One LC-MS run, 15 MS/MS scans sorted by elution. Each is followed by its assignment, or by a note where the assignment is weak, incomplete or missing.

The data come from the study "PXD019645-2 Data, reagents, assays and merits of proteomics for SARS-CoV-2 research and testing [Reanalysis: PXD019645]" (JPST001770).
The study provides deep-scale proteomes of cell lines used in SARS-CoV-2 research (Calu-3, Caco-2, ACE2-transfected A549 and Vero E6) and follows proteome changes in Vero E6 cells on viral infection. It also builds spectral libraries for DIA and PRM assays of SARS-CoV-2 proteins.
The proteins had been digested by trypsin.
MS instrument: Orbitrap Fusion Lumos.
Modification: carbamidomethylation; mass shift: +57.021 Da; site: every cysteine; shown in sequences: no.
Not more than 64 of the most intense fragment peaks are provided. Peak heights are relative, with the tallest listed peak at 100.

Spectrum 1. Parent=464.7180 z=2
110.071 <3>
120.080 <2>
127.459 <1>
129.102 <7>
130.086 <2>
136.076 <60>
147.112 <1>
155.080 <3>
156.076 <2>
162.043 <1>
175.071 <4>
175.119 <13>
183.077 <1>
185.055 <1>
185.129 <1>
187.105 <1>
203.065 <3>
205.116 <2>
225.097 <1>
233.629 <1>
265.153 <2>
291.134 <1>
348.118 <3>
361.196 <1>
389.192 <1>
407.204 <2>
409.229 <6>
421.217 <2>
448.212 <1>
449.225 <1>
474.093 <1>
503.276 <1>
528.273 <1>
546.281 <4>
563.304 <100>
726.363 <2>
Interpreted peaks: y1 at 175.119 | y3 at 409.229 | y4++ at 233.629 | y5 at 563.304 | y6 at 726.363 | y7++ at 407.204 | b2 at 203.065 | y4-NH3 at 449.225 | y5-NH3 at 546.281 | b2-H2O at 185.055 | b3-H2O at 348.118 | a2 at 175.071 | internal PG at 155.080 | internal PGPH at 389.192 | immonium H at 110.071 | immonium Y at 136.076
Call: DSYPGPHR, probability 0.99
Molecular formula: C40H57N13O13; Error: +1.7 ppm; Matched intensity: 86%; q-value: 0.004

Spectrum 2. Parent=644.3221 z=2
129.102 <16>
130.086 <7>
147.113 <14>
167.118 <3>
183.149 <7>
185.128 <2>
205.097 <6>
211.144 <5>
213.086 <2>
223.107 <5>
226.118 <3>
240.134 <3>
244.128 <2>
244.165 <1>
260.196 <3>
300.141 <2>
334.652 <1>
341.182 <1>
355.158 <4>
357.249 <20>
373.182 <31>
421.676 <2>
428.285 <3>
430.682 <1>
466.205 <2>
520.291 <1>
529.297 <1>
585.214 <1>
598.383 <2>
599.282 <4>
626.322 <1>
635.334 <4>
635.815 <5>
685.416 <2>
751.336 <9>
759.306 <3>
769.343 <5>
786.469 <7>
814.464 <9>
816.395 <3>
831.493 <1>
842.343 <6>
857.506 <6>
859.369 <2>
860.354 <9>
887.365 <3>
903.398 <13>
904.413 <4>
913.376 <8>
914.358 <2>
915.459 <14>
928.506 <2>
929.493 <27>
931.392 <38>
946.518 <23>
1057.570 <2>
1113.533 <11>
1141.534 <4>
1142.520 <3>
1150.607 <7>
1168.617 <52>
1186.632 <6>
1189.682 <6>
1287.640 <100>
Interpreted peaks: y1 at 147.113 | y2 at 260.196 | y3 at 357.249 | y4 at 428.285 | y8 at 915.459 | b3 at 373.182 | b5 at 599.282 | b5++ at 300.141 | b6 at 759.306 | b7 at 860.354 | b7++ at 430.682 | b8 at 931.392 | b10 at 1141.534 | y1-H2O at 129.102 | y1-NH3 at 130.086 | b7-H2O at 842.343 | b7-H2O++ at 421.676 | b8-H2O at 913.376 | b8-NH3 at 914.358 | a8 at 903.398 | a10 at 1113.533 | prec at 1287.640
Call: RTDPECTAPIK, probability 0.99
Molecular formula: C53H90N16O19S; Error: +0.6 ppm; Matched intensity: 56%; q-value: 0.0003

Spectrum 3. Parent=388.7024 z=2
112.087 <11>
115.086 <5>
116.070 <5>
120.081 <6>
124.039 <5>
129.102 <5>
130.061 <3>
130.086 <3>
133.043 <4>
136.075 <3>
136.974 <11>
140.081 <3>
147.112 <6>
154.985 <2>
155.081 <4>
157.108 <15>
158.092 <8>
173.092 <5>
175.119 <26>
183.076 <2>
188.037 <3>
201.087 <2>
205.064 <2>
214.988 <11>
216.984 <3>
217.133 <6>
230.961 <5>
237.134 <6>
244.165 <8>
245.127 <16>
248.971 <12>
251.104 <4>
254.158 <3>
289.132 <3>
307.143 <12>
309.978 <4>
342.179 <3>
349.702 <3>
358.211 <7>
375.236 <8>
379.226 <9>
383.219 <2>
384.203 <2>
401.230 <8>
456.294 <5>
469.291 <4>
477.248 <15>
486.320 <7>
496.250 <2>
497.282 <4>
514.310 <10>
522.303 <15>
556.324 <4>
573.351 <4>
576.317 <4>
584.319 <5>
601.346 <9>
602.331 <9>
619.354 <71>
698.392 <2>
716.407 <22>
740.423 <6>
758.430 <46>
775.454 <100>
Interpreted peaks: y1 at 147.112 | y2 at 307.143 | y4 at 477.248 | y5 at 576.317 | b2 at 201.087 | y1-H2O at 129.102 | y1-NH3 at 130.086 | y2-H2O at 289.132 | b2-H2O at 183.076 | a2 at 173.092 | immonium C(cam) at 133.043
Call: EAVGLCK, probability 0.90
Molecular formula: C32H57N9O11S; Error: +0.5 ppm; Matched intensity: 10%; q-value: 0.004

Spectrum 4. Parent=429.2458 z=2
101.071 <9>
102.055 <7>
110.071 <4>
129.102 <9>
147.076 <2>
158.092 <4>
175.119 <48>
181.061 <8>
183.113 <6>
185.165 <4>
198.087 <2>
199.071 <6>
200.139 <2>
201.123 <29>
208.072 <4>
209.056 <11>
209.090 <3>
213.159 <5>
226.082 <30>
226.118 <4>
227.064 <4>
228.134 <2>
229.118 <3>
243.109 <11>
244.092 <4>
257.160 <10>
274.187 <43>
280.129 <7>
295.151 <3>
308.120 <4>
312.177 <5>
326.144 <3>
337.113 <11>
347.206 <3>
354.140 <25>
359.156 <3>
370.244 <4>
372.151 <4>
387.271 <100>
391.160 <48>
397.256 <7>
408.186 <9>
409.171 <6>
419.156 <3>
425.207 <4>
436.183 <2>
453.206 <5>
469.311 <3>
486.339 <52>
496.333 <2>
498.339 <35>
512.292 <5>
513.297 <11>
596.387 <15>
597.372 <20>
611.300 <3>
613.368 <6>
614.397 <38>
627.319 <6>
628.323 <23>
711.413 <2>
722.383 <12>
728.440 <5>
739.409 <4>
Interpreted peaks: y1 at 175.119 | y2 at 274.187 | y3 at 387.271 | y4 at 486.339 | y5 at 614.397 | y6 at 728.440 | b2 at 244.092 | b3 at 372.151 | y1-NH3 at 158.092 | y2-NH3 at 257.160 | y3-NH3 at 370.244 | y4-NH3 at 469.311 | y5-NH3 at 597.372 | y6-NH3 at 711.413 | b2-H2O at 226.082 | b2-NH3 at 227.064 | b3-H2O at 354.140 | b4-H2O at 453.206 | a1 at 102.055 | internal VI-CO at 185.165 | internal QV-CO at 200.139 | internal VI at 213.159 | internal QV at 228.134 | internal NQ at 243.109 | immonium Q at 101.071
Call: ENQVIVR, probability 0.99
Molecular formula: C36H64N12O12; Error: +0.4 ppm; Matched intensity: 57%; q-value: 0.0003

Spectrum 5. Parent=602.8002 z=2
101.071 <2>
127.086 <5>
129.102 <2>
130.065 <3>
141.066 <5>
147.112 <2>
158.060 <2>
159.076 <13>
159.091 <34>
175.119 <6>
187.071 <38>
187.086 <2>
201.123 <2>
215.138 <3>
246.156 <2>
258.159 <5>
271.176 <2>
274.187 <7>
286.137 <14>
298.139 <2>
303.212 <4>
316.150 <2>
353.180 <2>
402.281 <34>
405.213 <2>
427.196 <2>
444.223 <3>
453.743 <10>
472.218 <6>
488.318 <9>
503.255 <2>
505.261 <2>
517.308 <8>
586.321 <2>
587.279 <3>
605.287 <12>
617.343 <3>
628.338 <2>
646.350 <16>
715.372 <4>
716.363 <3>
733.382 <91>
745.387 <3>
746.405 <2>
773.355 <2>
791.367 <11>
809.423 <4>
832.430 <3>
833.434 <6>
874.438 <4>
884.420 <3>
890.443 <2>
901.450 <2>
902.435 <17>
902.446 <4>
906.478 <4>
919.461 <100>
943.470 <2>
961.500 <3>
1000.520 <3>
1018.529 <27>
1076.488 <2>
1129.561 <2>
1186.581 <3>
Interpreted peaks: y1 at 147.112 | y2 at 303.212 | y3 at 402.281 | y4 at 517.308 | y5 at 646.350 | y6 at 733.382 | y7 at 919.461 | y8 at 1018.529 | b2 at 187.071 | b3 at 286.137 | b4 at 472.218 | y1-H2O at 129.102 | y5-H2O at 628.338 | y6-H2O at 715.372 | y7-H2O at 901.450 | y7-NH3 at 902.435 | y8-H2O at 1000.520 | y9-H2O at 1129.561 | a2 at 159.076 | a4 at 444.223 | immonium W at 159.091
Call: GEVWSEDVRK, probability 0.99
Molecular formula: C52H81N15O18; Error: -2.1 ppm; Matched intensity: 73%; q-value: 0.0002

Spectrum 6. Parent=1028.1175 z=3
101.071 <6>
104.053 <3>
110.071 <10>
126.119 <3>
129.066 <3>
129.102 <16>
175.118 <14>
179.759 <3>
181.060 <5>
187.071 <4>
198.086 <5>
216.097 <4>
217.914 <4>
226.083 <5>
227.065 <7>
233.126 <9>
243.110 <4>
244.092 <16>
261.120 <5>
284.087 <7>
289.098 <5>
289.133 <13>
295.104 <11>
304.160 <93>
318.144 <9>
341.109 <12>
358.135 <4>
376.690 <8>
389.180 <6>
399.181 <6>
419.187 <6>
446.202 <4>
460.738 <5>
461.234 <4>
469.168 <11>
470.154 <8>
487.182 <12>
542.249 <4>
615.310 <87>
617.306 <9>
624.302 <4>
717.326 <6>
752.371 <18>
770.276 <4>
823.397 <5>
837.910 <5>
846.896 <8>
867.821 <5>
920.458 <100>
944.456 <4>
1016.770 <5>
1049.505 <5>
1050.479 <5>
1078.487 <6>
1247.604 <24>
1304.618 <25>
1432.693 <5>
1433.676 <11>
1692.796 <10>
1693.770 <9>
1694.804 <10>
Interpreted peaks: y1 at 175.118 | y2 at 304.160 | y3 at 419.187 | y5 at 615.310 | y6 at 752.371 | y6++ at 376.690 | y7 at 823.397 | y8 at 920.458 | y8++ at 460.738 | y9 at 1049.505 | y11 at 1247.604 | y11++ at 624.302 | y12 at 1304.618 | y14 at 1432.693 | y16 at 1692.796 | y16++ at 846.896 | b2 at 244.092 | b4 at 358.135 | b5 at 487.182 | y16-H2O++ at 837.910 | b2-H2O at 226.083 | b2-NH3 at 227.065 | b3-NH3 at 284.087 | b4-NH3 at 341.109 | b5-H2O at 469.168 | b5-NH3 at 470.154 | a1 at 101.071 | a2 at 216.097 | internal GA at 129.066 | internal GE at 187.071 | internal QN at 243.110 | internal QC at 289.098 | internal CK at 289.133 | internal PYG at 318.144 | internal PYGA at 389.180 | internal PYGAG at 446.202 | internal PAHPVD at 617.306 | immonium M at 104.053 | immonium H at 110.071
Call: QDGGEQNGGMQCKPYGAGPTEPAHPVDER, probability 0.99
Molecular formula: C126H192N40O47S2; Error: +0.1 ppm; Matched intensity: 81%; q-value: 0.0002

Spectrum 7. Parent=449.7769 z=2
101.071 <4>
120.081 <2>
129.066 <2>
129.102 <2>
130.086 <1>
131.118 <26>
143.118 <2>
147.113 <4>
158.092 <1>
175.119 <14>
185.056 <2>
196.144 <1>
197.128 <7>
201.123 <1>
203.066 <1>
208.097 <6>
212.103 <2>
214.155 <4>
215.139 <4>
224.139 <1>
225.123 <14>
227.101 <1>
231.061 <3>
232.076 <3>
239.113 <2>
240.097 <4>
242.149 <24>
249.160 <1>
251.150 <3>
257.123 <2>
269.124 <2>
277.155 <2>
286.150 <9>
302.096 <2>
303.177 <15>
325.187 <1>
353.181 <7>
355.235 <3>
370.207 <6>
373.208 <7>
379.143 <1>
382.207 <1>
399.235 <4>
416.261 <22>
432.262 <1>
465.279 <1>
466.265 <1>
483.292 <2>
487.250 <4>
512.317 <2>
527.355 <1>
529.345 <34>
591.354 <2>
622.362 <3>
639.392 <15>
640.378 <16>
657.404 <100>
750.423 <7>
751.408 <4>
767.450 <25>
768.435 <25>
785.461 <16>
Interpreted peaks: y1 at 175.119 | y2 at 303.177 | y3 at 416.261 | y4 at 529.345 | y5 at 657.404 | y6 at 785.461 | b2 at 242.149 | b3 at 370.207 | b4 at 483.292 | y1-NH3 at 158.092 | y2-NH3 at 286.150 | y3-NH3 at 399.235 | y4-NH3 at 512.317 | y5-NH3 at 640.378 | y6-NH3 at 768.435 | b2-H2O at 224.139 | b2-NH3 at 225.123 | b3-NH3 at 353.181 | b4-H2O at 465.279 | b4-NH3 at 466.265 | a2 at 214.155 | internal QQ at 257.123 | internal QLL at 355.235 | immonium Q at 101.071
Call: LQQLLQR, probability 0.75; else LQQILQR, probability 0.20

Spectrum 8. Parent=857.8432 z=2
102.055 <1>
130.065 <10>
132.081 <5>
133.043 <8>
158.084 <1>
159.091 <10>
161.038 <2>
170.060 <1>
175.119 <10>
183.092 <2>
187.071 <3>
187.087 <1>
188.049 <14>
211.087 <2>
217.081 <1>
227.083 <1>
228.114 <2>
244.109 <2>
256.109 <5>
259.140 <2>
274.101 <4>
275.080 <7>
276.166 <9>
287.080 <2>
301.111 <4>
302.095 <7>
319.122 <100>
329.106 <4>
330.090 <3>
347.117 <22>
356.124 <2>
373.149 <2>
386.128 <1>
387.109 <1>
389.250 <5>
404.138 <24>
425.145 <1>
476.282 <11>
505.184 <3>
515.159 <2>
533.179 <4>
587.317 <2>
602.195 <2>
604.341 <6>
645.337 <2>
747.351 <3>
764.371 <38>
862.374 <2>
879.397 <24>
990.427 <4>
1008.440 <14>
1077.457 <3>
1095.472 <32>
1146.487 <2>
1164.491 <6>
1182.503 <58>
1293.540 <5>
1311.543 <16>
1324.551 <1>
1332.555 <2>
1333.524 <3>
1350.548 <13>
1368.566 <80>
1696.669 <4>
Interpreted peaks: y1 at 175.119 | y2 at 276.166 | y3 at 389.250 | y4 at 476.282 | y5 at 604.341 | y6 at 764.371 | y7 at 879.397 | y8 at 1008.440 | y9 at 1095.472 | y10 at 1182.503 | y11 at 1311.543 | y12 at 1368.566 | b2 at 347.117 | b3 at 404.138 | b4 at 533.179 | y2-NH3 at 259.140 | y5-NH3 at 587.317 | y6-NH3 at 747.351 | y7-NH3 at 862.374 | y8-H2O at 990.427 | y9-H2O at 1077.457 | y10-H2O at 1164.491 | y11-H2O at 1293.540 | y12-H2O at 1350.548 | b2-H2O at 329.106 | b3-H2O at 386.128 | a1 at 133.043 | a2 at 319.122 | a4 at 505.184 | internal GE at 187.071 | internal ES at 217.081 | internal WG at 244.109 | internal GES at 274.101 | internal WGE at 373.149 | immonium E at 102.055 | immonium W at 159.091
Call: CWGESSEDCQSLTR, probability 0.99
Molecular formula: C67H103N21O28S2; Error: -0.3 ppm; Matched intensity: 85%; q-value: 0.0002

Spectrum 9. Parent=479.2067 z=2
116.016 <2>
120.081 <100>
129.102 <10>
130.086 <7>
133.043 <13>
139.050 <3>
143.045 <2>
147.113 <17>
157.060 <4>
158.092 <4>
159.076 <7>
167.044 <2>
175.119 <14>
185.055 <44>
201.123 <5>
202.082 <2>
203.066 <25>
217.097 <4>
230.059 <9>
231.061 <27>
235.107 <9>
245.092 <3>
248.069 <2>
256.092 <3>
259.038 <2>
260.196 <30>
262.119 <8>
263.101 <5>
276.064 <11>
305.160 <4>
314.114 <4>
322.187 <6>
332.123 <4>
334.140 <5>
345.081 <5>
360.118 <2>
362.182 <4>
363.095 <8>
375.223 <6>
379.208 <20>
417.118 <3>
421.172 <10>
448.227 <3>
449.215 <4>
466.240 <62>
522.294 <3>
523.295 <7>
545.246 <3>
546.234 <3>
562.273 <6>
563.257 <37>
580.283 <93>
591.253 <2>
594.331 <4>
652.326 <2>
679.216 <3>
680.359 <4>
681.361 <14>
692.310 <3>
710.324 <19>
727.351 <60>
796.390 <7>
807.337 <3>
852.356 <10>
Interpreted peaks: y1 at 175.119 | y2 at 322.187 | y3 at 379.208 | y4 at 466.240 | y5 at 580.283 | y6 at 727.351 | b2 at 231.061 | y1-NH3 at 158.092 | y2-NH3 at 305.160 | y3-NH3 at 362.182 | y4-H2O at 448.227 | y4-NH3 at 449.215 | y5-H2O at 562.273 | y5-NH3 at 563.257 | y6-NH3 at 710.324 | b3-H2O at 360.118 | a2 at 203.066 | internal NS at 202.082 | internal DF-CO at 235.107 | internal FN at 262.119 | internal DF at 263.101 | immonium F at 120.081
Call: DDFNSGFR, probability 0.99
Molecular formula: C41H56N12O15; Error: +0.0 ppm; Matched intensity: 63%; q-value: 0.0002

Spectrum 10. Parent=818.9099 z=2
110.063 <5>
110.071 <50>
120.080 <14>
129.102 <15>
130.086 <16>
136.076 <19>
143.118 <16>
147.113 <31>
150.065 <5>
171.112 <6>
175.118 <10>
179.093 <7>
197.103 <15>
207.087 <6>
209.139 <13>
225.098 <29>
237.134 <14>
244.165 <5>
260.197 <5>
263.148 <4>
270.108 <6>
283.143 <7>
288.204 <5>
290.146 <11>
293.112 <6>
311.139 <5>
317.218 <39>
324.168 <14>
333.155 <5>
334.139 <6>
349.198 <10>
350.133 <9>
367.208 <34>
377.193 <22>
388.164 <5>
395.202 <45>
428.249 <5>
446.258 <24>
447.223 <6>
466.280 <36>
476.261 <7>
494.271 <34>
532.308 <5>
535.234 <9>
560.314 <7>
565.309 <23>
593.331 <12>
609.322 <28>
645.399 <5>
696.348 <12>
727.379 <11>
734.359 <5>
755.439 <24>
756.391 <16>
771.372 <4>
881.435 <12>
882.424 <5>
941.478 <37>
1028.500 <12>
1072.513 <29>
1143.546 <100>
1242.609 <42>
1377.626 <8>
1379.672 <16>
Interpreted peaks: y1 at 147.113 | y2 at 260.197 | y3 at 317.218 | y4 at 446.258 | y5 at 609.322 | y6 at 756.391 | y8 at 941.478 | y9 at 1072.513 | y10 at 1143.546 | y11 at 1242.609 | y12 at 1379.672 | b2 at 171.112 | b4 at 395.202 | b5 at 494.271 | b6 at 565.309 | b7 at 696.348 | b8++ at 377.193 | b9 at 881.435 | b10 at 1028.500 | b13 at 1377.626 | y1-H2O at 129.102 | y1-NH3 at 130.086 | y4-H2O at 428.249 | b5-H2O at 476.261 | a2 at 143.118 | a4 at 367.208 | a5 at 466.280 | internal SH-CO at 197.103 | internal SH-H2O at 207.087 | internal HV-CO at 209.139 | internal SH at 225.098 | internal HV at 237.134 | internal FY-CO at 283.143 | internal YE at 293.112 | internal FY at 311.139 | internal SHV at 324.168 | internal GQF at 333.155 | internal YEG at 350.133 | internal AMGQ at 388.164 | immonium H at 110.071 | immonium F at 120.080 | immonium Y at 136.076
Call: GLSHVAMGQFYEGIK, probability 0.99
Molecular formula: C74H113N19O21S; Error: -1.6 ppm; Matched intensity: 84%; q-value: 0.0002

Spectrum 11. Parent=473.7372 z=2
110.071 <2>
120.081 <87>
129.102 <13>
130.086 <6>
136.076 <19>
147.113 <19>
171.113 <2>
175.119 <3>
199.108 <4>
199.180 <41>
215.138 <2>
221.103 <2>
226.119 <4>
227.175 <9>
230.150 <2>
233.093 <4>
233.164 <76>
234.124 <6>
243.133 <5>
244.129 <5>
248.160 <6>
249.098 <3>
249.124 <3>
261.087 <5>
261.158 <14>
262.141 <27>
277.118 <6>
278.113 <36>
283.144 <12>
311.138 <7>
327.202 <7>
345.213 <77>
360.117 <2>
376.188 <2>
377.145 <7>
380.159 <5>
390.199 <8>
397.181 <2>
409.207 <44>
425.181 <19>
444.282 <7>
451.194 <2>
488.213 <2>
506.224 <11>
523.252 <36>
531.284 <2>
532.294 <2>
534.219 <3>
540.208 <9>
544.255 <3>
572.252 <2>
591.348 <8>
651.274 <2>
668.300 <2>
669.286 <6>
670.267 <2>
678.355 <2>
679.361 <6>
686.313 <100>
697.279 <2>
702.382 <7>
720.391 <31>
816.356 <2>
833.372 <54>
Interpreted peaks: y1 at 147.113 | y2 at 262.141 | y3 at 409.207 | y4 at 523.252 | y5 at 686.313 | y6 at 833.372 | b2 at 261.158 | y1-H2O at 129.102 | y1-NH3 at 130.086 | y2-H2O at 244.129 | y4-NH3 at 506.224 | y5-NH3 at 669.286 | y6-NH3 at 816.356 | b5-NH3 at 668.300 | a2 at 233.164 | internal YN at 278.113 | internal FY-CO at 283.144 | internal FY at 311.138 | internal NFD at 377.145 | internal FYN at 425.181 | internal YNFD at 540.208 | internal FYNF at 572.252 | immonium F at 120.081 | immonium Y at 136.076
Call: LFYNFDK, probability 0.99
Molecular formula: C47H63N9O12; Error: +0.2 ppm; Matched intensity: 68%; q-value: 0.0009
Looks chimeric with: IIEFVPTK [z=2] - b2 at 227.175 | y2 at 248.160 | y3 at 345.213 | y4 at 444.282 | y5 at 591.348 | y6 at 720.391

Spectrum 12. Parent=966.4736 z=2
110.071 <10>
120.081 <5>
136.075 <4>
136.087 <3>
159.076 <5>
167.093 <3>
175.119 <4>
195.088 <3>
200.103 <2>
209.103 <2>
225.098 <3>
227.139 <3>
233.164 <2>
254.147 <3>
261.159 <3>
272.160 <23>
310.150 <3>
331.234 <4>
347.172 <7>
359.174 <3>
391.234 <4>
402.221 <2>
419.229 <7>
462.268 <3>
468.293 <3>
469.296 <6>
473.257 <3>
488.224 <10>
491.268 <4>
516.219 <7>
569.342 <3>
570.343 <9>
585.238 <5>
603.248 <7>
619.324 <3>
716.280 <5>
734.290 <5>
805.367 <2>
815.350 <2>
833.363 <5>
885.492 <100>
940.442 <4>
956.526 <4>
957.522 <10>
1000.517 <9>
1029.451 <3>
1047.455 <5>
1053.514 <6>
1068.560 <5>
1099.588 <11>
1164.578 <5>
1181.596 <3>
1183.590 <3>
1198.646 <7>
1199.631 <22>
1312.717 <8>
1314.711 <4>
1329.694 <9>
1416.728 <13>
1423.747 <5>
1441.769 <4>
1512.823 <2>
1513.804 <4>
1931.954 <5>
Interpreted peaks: y1 at 175.119 | y8 at 885.492 | y9 at 1000.517 | y10 at 1099.588 | y11 at 1198.646 | y12 at 1329.694 | y13 at 1416.728 | b2 at 159.076 | b5 at 516.219 | b6 at 603.248 | b7 at 734.290 | b8 at 833.363 | b10 at 1047.455 | b6-H2O at 585.238 | b7-H2O at 716.280 | b8-H2O at 815.350 | b10-H2O at 1029.451 | a5 at 488.224 | a8 at 805.367 | internal GH-CO at 167.093 | internal GH at 195.088 | internal HS at 225.098 | immonium H at 110.071 | immonium Y at 136.075
Call: ASYGHSMVVDPWGTVVAR, probability 0.90
Molecular formula: C86H130N24O25S; Error: -1.7 ppm; Matched intensity: 53%; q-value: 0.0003

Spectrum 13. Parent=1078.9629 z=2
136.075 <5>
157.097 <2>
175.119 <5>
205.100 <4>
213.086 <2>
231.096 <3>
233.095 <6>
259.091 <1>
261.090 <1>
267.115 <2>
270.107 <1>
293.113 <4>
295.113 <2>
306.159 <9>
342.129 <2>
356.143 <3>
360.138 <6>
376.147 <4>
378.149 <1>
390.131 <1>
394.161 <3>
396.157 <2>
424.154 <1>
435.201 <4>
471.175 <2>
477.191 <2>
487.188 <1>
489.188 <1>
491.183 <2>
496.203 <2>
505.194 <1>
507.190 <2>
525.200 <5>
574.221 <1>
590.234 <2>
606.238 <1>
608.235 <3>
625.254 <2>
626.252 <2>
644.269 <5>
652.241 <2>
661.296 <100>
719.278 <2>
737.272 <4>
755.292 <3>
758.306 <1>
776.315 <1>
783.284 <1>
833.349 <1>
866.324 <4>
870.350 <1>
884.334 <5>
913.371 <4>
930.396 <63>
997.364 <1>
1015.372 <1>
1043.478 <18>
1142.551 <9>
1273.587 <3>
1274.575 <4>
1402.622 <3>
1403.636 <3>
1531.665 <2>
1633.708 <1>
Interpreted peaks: y1 at 175.119 | y2 at 306.159 | y3 at 435.201 | y5 at 661.296 | y6 at 776.315 | y7 at 833.349 | y8 at 930.396 | y9 at 1043.478 | y10 at 1142.551 | y11 at 1273.587 | y12 at 1402.622 | y13 at 1531.665 | b2 at 233.095 | b3 at 396.157 | b4 at 525.200 | b5 at 626.252 | b6 at 755.292 | b7 at 884.334 | b8 at 1015.372 | y5-NH3 at 644.269 | y6-H2O at 758.306 | y8-NH3 at 913.371 | b3-H2O at 378.149 | b4-H2O at 507.190 | b5-H2O at 608.235 | b6-H2O at 737.272 | b7-H2O at 866.324 | b8-H2O at 997.364 | a2 at 205.100 | internal DP at 213.086 | internal ET at 231.096 | internal EE at 259.091 | internal EM at 261.090 | internal MY-CO at 267.115 | internal PGD at 270.107 | internal YE at 293.113 | internal MY at 295.113 | internal DPE at 342.129 | internal PEE at 356.143 | internal ETE at 360.138 | internal YET-H2O at 376.147 | internal EEM at 390.131 | internal YET at 394.161 | internal MYE at 424.154 | internal DPEE at 471.175 | internal PEEM at 487.188 | internal TEEM at 491.183 | internal PGDPE at 496.203 | immonium Y at 136.075 | y12 isotope at 1403.636
Call: TMYETEEMVIPGDPEEMR, probability 0.99
Molecular formula: C90H141N21O34S3; Error: +0.0 ppm; Matched intensity: 93%; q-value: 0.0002

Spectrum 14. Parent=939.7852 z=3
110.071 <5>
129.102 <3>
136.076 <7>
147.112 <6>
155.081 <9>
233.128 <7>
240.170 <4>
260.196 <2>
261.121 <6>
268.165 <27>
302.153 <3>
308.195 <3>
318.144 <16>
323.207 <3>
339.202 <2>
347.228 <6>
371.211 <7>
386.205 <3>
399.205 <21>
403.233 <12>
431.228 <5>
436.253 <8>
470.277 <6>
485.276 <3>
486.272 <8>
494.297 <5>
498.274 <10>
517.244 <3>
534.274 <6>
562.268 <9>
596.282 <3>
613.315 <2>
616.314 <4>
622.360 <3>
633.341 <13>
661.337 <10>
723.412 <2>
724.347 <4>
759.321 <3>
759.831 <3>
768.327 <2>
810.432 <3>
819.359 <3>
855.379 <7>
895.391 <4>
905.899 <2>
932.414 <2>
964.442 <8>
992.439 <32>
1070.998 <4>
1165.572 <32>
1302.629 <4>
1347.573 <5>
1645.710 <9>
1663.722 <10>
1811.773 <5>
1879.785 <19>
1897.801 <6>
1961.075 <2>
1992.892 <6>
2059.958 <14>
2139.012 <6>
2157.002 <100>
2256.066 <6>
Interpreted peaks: y1 at 147.112 | y2 at 260.196 | y3 at 347.228 | y4 at 494.297 | y5 at 622.360 | y7 at 810.432 | y10 at 1165.572 | y11 at 1302.629 | y17 at 2059.958 | y18 at 2157.002 | y19 at 2256.066 | b2 at 261.121 | b3 at 318.144 | b4 at 431.228 | b5 at 562.268 | b6 at 661.337 | y1-H2O at 129.102 | y18-H2O at 2139.012 | a2 at 233.128 | a4 at 403.233 | a5 at 534.274 | a6 at 633.341 | internal PG at 155.081 | internal PGL at 268.165 | internal GLM at 302.153 | internal PPL at 308.195 | internal PLQ at 339.202 | internal PGLM at 399.205 | internal PPLQ at 436.253 | internal PGLMV at 498.274 | internal PPLQC at 596.282 | internal PPLQCQ at 724.347 | immonium H at 110.071 | immonium Y at 136.076
Call: YPGLMVPPLQCQMHPEESTQFSIK, probability 0.99
Molecular formula: C125H193N31O37S3; Error: +0.1 ppm; Matched intensity: 68%; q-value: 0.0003

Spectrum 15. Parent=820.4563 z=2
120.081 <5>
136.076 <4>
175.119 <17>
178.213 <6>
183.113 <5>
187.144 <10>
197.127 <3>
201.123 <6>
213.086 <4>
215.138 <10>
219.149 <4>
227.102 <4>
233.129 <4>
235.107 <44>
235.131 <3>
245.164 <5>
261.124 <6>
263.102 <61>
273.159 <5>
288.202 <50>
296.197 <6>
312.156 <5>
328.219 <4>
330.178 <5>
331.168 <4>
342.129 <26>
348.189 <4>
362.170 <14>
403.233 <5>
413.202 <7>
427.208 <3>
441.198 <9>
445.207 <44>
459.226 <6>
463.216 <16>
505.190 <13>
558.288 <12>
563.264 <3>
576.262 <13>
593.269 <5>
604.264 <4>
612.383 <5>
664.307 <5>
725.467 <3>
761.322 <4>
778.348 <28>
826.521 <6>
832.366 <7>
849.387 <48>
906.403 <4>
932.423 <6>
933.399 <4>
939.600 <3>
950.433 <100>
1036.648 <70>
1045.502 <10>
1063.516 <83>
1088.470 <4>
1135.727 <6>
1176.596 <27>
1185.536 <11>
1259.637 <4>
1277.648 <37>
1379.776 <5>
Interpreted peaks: y1 at 175.119 | y2 at 288.202 | y5 at 612.383 | y6 at 725.467 | y7 at 826.521 | y8 at 939.600 | y9 at 1036.648 | y10 at 1135.727 | y12 at 1379.776 | b2 at 261.124 | b4 at 505.190 | b5 at 604.264 | a2 at 233.129 | a3 at 362.170 | internal DVP at 312.156 | internal PED at 342.129 | internal PEDV at 441.198 | immonium Y at 136.076
Call: YPEDVPITLPNLLR, probability 0.99
Molecular formula: C76H122N18O22; Error: -0.0 ppm; Matched intensity: 26%; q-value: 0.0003